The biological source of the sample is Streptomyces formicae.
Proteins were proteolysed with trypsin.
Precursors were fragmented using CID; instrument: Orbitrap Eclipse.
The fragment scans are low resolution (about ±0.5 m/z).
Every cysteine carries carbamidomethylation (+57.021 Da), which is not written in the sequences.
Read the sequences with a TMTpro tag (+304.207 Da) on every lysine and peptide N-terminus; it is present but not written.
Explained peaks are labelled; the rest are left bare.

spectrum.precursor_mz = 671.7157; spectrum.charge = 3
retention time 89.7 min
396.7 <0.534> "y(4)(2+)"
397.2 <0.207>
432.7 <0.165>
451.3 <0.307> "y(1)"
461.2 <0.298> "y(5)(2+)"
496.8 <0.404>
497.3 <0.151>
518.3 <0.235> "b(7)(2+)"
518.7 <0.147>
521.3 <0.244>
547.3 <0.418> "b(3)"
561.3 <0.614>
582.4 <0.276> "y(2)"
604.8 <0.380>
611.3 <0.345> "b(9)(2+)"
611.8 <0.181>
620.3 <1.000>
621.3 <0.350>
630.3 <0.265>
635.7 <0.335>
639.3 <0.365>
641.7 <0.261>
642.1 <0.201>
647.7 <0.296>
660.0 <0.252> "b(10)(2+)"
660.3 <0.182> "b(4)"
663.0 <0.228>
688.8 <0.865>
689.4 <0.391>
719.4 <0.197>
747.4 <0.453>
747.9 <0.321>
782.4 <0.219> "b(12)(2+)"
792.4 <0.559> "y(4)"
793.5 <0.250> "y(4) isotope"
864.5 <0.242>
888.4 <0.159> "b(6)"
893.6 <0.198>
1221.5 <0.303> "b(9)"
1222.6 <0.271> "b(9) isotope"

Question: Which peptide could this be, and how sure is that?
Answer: NAGLEVFGEPIMK (confident, 99%)

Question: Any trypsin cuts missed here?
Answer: None present.

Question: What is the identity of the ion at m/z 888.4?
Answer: m/z 888.4 is labelled b(6), which refers to the first 6 residues (NAGLEV), charge 1+.

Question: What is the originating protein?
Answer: ATP phosphoribosyltransferase (hisG, A0A291Q3Y4), residues 164 to 176.